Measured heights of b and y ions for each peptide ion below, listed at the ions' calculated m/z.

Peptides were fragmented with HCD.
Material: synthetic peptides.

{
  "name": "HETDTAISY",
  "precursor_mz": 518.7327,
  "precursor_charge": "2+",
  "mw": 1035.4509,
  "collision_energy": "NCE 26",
  "msms": {"182.08": [57, "y1"], "267.11": [6, "b2"], "269.11": [100, "y2"], "328.14": [3, "b6^2+"], "384.68": [3, "b7^2+"], "428.20": [13, "b8^2+"], "483.18": [5, "b4"], "584.23": [7, "b5"], "655.27": [74, "b6"], "768.35": [83, "b7"], "855.38": [20, "b8"]}
}

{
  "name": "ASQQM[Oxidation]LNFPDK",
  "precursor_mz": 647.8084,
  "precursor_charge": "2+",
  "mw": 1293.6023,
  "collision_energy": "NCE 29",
  "msms": {"147.11": [12, "y1"], "159.08": [8, "b2"], "262.14": [14, "y2"], "287.14": [4, "b3"], "359.19": [100, "y3"], "415.19": [6, "b4"], "440.72": [1, "y7^2+"], "504.74": [5, "y8^2+"], "506.26": [37, "y4"], "562.23": [7, "b5"], "568.77": [8, "y9^2+"], "612.29": [6, "y10^2+"], "620.30": [28, "y5"], "675.31": [2, "b6"], "733.39": [29, "y6"], "789.36": [3, "b7"], "880.42": [30, "y7"], "936.42": [7, "b8"], "1008.48": [30, "y8"], "1033.48": [1, "b9"], "1136.54": [4, "y9"], "1148.50": [1, "b10"]}
}

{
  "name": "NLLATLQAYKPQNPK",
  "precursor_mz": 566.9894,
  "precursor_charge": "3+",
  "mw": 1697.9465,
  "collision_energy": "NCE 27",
  "msms": {"147.11": [1, "y1"], "228.13": [20, "b2"], "244.17": [4, "y2"], "292.16": [1, "y5^2+"], "341.22": [10, "b3"], "356.21": [1, "y6^2+"], "358.21": [1, "y3"], "412.26": [1, "b4"], "437.74": [1, "y7^2+"], "473.26": [1, "y8^2+"], "486.27": [1, "y4"], "513.30": [1, "b5"], "537.29": [4, "y9^2+"], "583.32": [8, "y5"], "593.83": [7, "y10^2+"], "644.36": [16, "y11^2+"], "671.38": [2, "b12^2+"], "679.88": [63, "y12^2+"], "711.41": [3, "y6"], "728.40": [1, "b13^2+"], "736.42": [100, "y13^2+"], "792.96": [3, "y14^2+"], "874.48": [4, "y7"], "945.52": [5, "y8"], "1073.57": [2, "y9"], "1186.66": [1, "y10"], "1287.71": [1, "y11"]}
}

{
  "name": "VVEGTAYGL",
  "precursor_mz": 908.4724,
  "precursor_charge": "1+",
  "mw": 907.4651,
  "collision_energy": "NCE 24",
  "msms": {"189.12": [1, "y2"], "199.14": [4, "b2"], "328.19": [4, "b3"], "352.19": [13, "y3"], "385.21": [5, "b4"], "423.22": [8, "y4"], "486.26": [26, "b5"], "524.27": [8, "y5"], "557.29": [100, "b6"], "581.29": [22, "y6"], "710.34": [46, "y7"], "720.36": [99, "b7"], "777.38": [34, "b8"], "809.40": [3, "y8"]}
}

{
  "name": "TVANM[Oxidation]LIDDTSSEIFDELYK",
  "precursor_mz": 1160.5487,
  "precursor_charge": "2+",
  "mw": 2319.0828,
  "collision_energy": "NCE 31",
  "msms": {"147.11": [14, "y1"], "201.12": [29, "b2"], "272.16": [10, "b3"], "310.18": [35, "y2"], "386.20": [16, "b4"], "423.26": [24, "y3"], "533.24": [28, "b5"], "552.30": [33, "y4"], "646.32": [16, "b6"], "667.33": [28, "y5"], "759.41": [9, "b7"], "814.40": [48, "y6"], "874.43": [5, "b8"], "927.48": [20, "y7"], "1056.52": [12, "y8"], "1143.56": [23, "y9"], "1230.59": [26, "y10"], "1331.64": [29, "y11"], "1446.66": [31, "y12"], "1561.69": [100, "y13"], "1674.77": [53, "y14"], "1787.86": [17, "y15"]}
}

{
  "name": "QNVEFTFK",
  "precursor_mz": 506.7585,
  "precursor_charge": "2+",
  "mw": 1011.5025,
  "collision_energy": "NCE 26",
  "msms": {"147.11": [25, "y1"], "243.11": [16, "b2"], "294.18": [35, "y2"], "342.18": [5, "b3"], "385.71": [9, "y6^2+"], "395.23": [45, "y3"], "442.73": [2, "y7^2+"], "471.22": [1, "b4"], "542.30": [100, "y4"], "671.34": [100, "y5"], "770.41": [54, "y6"], "866.40": [2, "b7"], "884.45": [16, "y7"]}
}